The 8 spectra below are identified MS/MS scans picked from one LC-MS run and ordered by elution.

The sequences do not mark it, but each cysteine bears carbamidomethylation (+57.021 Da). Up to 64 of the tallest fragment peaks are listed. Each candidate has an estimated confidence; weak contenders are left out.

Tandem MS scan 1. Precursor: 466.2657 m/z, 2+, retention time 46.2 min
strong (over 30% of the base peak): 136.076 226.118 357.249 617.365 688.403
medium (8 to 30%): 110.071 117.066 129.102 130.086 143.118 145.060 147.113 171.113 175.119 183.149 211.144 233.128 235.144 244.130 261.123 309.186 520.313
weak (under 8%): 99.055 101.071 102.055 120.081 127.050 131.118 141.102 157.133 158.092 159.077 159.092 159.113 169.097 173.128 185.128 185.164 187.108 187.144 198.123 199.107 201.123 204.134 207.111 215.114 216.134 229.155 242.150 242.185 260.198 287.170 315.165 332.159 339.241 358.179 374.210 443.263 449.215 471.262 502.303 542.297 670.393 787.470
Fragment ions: 147.113 y1, 260.198 y2, 357.249 y3, 520.313 y4, 617.365 y5, 309.186 y5^2, 688.403 y6, 787.470 y7, 145.060 b2, 244.130 b3, 315.165 b4, 129.102 y1-H2O, 130.086 y1-NH3, 242.185 y2-H2O, 339.241 y3-H2O, 502.303 y4-H2O, 127.050 b2-H2O, 226.118 b3-H2O, 117.066 a2, 216.134 a3, 287.170 a4, 141.102 int. AP-CO, 143.118 int. VA-CO, 159.113 int. SV-CO, 169.097 int. AP, 171.113 int. VA, 183.149 int. PL-CO, 187.108 int. SV, 211.144 int. PL, 233.128 int. PY-CO, 261.123 int. PY, 332.159 int. APY, 471.262 int. PYPL, 136.076 immonium Y
ID: GSVAPYPLK
Confidence in the match: very strong, 99%
Elemental formula: C44H70N10O12
Error: -0.7 ppm
Explained intensity: 80%
Observed mass: 930.517 Da
Stretches of unproven order: G1-S2

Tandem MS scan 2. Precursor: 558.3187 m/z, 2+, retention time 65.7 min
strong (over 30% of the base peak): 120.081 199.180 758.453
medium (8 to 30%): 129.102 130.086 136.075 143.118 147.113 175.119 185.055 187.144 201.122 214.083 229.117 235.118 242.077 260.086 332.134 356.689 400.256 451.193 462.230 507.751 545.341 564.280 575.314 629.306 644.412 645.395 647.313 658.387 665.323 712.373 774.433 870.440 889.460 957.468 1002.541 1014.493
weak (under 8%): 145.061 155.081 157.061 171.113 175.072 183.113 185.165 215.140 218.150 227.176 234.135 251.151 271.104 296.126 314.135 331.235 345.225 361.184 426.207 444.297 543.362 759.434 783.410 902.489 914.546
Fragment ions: 147.113 y1, 218.150 y2, 331.235 y3, 645.395 y7, 774.433 y8, 889.460 y9, 1002.541 y10, 227.176 b2, 129.102 y1-H2O, 130.086 y1-NH3, 201.122 y2-NH3, 199.180 a2
ID: ILDEGGSLLAK
Confidence in the match: very strong, 99%
Elemental formula: C49H86N12O17
Error: -0.5 ppm
Explained intensity: 20%
Observed mass: 1114.623 Da
Stretches of unproven order: G5-L8
Probable second peptide in the scan: DSGVNVTVGLR, charge 2, m/z 558.80; its peaks: 175.119 y1, 260.086 b3, 345.225 y3, 545.341 y5, 644.412 y6, 758.453 y7, 914.546 y9

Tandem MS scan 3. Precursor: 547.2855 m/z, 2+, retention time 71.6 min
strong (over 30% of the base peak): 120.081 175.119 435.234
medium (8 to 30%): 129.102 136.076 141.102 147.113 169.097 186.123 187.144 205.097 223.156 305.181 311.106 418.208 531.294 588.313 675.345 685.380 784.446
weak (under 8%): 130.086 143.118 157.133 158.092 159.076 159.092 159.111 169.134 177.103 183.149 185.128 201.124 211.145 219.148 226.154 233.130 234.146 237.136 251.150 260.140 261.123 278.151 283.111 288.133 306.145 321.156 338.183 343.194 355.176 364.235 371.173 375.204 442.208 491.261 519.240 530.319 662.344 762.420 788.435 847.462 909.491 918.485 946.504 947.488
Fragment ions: 147.113 y1, 234.146 y2, 305.181 y3, 491.261 y4, 588.313 y5, 675.345 y6, 788.435 y7, 946.504 y9, 205.097 b2, 306.145 b3, 129.102 y1-H2O, 130.086 y1-NH3, 288.133 b3-H2O, 177.103 a2, 278.151 a3, 355.176 int. PWA, 371.173 int. SPW, 442.208 int. SPWA, 120.081 immonium F, 159.092 immonium W
ID: FGTISPWASK
Confidence in the match: very strong, 99%
Elemental formula: C52H76N12O14
Error: -3.6 ppm
Explained intensity: 39%
Observed mass: 1092.556 Da
Stretches of unproven order: none

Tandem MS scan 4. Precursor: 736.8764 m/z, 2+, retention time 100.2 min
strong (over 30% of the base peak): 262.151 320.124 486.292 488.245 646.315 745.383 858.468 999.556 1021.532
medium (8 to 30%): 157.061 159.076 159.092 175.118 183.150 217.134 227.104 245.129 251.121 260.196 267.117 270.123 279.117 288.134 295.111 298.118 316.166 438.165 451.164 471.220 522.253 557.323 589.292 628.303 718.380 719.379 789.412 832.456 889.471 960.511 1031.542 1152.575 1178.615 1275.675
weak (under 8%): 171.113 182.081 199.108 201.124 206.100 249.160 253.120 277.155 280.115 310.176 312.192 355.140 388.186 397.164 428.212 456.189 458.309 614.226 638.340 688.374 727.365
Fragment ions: 260.196 y2, 486.292 y4, 557.323 y5, 688.374 y6, 789.412 y7, 999.556 y9, 298.118 b2-H2O, 355.140 b3-H2O, 456.189 b4-H2O, 288.134 a2, 159.092 immonium W
ID: EWGTPITMAPEIK
Confidence in the match: strong, 90%
Elemental formula: C67H105N15O20S
Error: +0.1 ppm
Explained intensity: 14%
Observed mass: 1471.738 Da
Stretches of unproven order: E1-T4, P5-I6, P10-E11, I12-K13
Probable second peptide in the scan: DGFMYLVGTPESR, charge 2, m/z 736.35; its peaks: 175.118 y1, 262.151 y2, 320.124 b3, 451.164 b4, 488.245 y4, 589.292 y5, 614.226 b5, 646.315 y6, 745.383 y7, 858.468 y8, 1021.532 y9, 1152.575 y10

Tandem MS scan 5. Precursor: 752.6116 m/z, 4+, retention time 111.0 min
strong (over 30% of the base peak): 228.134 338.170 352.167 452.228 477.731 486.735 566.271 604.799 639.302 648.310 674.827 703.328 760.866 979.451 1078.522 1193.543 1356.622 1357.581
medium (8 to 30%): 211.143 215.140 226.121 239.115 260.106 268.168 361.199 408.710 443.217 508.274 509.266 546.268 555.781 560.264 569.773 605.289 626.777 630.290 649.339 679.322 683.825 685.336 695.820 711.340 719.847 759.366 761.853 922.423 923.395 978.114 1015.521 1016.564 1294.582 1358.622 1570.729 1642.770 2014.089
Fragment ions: 361.199 y2, 508.274 y3, 759.366 y5, 922.423 y6, 979.451 y7, 1078.522 y8, 1193.543 y9, 1356.622 y10, 1570.729 y12, 239.115 b2, 452.228 b4, 566.271 b6, 703.328 b7, 352.167 b7^2, 408.710 b8^2, 604.799 b12^2, 648.310 b13^2, 683.825 b14^2, 443.217 b9-H2O^2, 486.735 b10-H2O^2, 560.264 b11-H2O^2, 639.302 b13-H2O^2, 674.827 b14-H2O^2, 760.866 b16-H2O^2, 215.140 int. TL
ID: HTNVGGHISSFASAATLYDVGYNHFWR
Confidence in the match: very strong, 99%
Elemental formula: C137H191N39O39
Error: +0.4 ppm
Explained intensity: 60%
Observed mass: 3006.417 Da
Stretches of unproven order: H1-T2, N3-V4, S9-A12, T16-L17, N23-H24, W26-R27

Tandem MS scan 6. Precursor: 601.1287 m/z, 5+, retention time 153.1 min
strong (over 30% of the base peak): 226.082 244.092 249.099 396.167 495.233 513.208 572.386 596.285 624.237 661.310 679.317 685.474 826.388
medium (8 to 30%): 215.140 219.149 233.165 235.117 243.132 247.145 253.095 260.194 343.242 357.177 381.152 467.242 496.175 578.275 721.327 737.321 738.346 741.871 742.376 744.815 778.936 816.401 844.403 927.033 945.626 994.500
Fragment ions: 572.386 y5, 685.474 y6, 343.242 y6^2, 945.626 y8, 253.095 b2, 381.152 b4, 496.175 b5, 624.237 b6, 737.321 b7, 396.167 b8-NH3^2, 244.092 int. GAD, 357.177 int. DQI
ID: DHGADQIAALASPHSTLEELFLLGKLVR
Confidence in the match: strong, 90%
Elemental formula: C134H217N37O41
Error: +1.3 ppm
Explained intensity: 33%
Observed mass: 3000.607 Da
Stretches of unproven order: D1-H2, G3-A4, A8-L20, F21-L22, G24-R28

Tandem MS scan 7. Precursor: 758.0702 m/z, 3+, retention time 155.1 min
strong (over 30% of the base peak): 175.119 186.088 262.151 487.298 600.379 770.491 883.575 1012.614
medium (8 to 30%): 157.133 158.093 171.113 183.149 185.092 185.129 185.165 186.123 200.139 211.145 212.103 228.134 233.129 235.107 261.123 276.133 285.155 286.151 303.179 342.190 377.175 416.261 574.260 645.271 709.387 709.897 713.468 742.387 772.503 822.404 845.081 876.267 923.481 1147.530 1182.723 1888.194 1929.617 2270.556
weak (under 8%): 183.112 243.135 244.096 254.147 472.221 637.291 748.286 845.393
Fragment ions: 175.119 y1, 303.179 y2, 416.261 y3, 487.298 y4, 600.379 y5, 713.468 y6, 770.491 y7, 883.575 y8, 1012.614 y9, 1182.723 y11, 186.088 b2, 748.286 b7, 286.151 y2-NH3, 158.093 a2, 157.133 int. IA-CO, 171.113 int. LG, 185.129 int. IA, 243.135 int. LE, 276.133 int. FQ
ID: NADGDFQAGTLGLELGLIALQR
Confidence in the match: very strong, 99%
Elemental formula: C99H162N28O33
Error: +1.3 ppm
Explained intensity: 55%
Observed mass: 2271.189 Da
Stretches of unproven order: N1-A2, D3-Q7, A8-L11, G12-L13

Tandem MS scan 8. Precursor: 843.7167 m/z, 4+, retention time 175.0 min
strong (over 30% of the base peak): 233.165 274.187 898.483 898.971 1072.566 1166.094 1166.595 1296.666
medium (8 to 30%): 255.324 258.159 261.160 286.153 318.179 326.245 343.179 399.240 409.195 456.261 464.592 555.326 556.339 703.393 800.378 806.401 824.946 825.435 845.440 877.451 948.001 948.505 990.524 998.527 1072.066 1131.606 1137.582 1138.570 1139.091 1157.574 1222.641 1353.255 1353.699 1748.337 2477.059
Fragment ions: 274.187 y2, 703.393 y5, 464.592 y11^3, 824.946 y13^2, 898.483 y14^2, 948.001 y15^2, 998.527 y16^2, 1072.066 y17^2, 1137.582 y18^2, 1166.094 y19^2, 1222.641 y20^2, 456.261 b4, 555.326 b5, 990.524 y8-H2O, 1157.574 y19-NH3^2, 318.179 int. FLG, 326.245 int. VLL, 343.179 int. GVW, 399.240 int. WVL, 948.505 y15^2 iso1, 1072.566 y17^2 iso1, 1166.595 y19^2 iso1
ID: LGVWVLLFLGMFTVFAWRLNAAYWKDVR
Confidence in the match: strong, 90%
Elemental formula: C167H243N39O34S
Error: +5.1 ppm
Explained intensity: 61%
Observed mass: 3370.838 Da
Stretches of unproven order: L1-W4, L6-F8, A16-W17, R18-Y23, W24-D26, V27-R28

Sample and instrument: organism=Cupriavidus metallidurans CH34. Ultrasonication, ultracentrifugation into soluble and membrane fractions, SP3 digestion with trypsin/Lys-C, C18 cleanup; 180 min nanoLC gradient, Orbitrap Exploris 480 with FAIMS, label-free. Sample conditions: medium: Tris-buffered mineral salt medium with sodium gluconate. The protease used was trypsin. Instrument used: Orbitrap Exploris 480. Fragmentation used: HCD.